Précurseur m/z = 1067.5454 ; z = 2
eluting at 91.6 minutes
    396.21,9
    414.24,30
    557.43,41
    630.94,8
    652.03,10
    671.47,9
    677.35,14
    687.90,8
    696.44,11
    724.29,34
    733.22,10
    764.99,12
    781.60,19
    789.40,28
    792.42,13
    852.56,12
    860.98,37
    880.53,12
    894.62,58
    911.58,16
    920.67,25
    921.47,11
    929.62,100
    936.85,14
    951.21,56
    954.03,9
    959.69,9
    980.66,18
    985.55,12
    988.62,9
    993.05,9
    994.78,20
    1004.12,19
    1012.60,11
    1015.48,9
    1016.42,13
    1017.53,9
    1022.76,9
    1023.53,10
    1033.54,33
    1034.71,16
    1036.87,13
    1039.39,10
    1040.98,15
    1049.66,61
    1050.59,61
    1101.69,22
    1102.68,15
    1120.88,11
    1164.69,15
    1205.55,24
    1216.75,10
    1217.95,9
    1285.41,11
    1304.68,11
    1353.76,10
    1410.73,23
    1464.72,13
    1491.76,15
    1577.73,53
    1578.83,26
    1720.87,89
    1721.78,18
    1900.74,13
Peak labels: [(557.43, "y5"), (929.62, "y8 +VC[+57.0215]L"), (1101.69, "y10 +GD"), (1216.75, "y11 +D"), (1353.76, "y12 +H"), (677.35, "y12++"), (1410.73, "y13 +G"), (1720.87, "y16 +PNV"), (860.98, "y16++"), (414.24, "b3 +IYH"), (724.29, "b6 +PNV"), (1033.54, "b9 +GHD"), (1205.55, "b11 +GD"), (1304.68, "b12 +V"), (1464.72, "b13 +C[+57.0215]"), (1577.73, "b14 +L"), (789.40, "b14++"), (894.62, "b16++ +PI"), (951.21, "b17++ +I"), (911.58, "y8-H2O"), (1491.76, "y14-H2O"), (920.67, "y17-H2O++"), (396.21, "b3-H2O"), (1015.48, "b9-H2O"), (1016.42, "b9-NH3"), (696.44, "a6"), (1017.53, "b9-NH3 M+1"), (1034.71, "b9 M+1"), (1102.68, "y10 M+1"), (1217.95, "y11 M+1"), (1578.83, "b14 M+1"), (1721.78, "y16 M+1")]
Candidate: IYHPNVGHDGDVC[+57.0215]LPIISK, 99%
Elemental formula: C95H148N26O28S | Calculated monoisotopic mass: 2133.0677 Da | Cleavages seen: 11 of 18 | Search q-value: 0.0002 | Source protein: E2 ubiquitin-conjugating enzyme (UBE2L6, A0A8P0T0M8) | Position in protein: 93-111 | Organism: Canis lupus | Precursor neutral mass: 2133.076 Da

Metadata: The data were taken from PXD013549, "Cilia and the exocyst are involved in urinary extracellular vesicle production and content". Sample source (organism): Canis lupus familiaris. Conditions of this sample: strain: MDCK; material: extracellular vesicles from conditioned medium; medium: MEM with 5% exosome-depleted FBS; extract: ultracentrifugation pellet, tryptic digest. Cleaved with trypsin. Data were collected on LTQ Orbitrap Elite. Fragment tolerance: 0.5 m/z.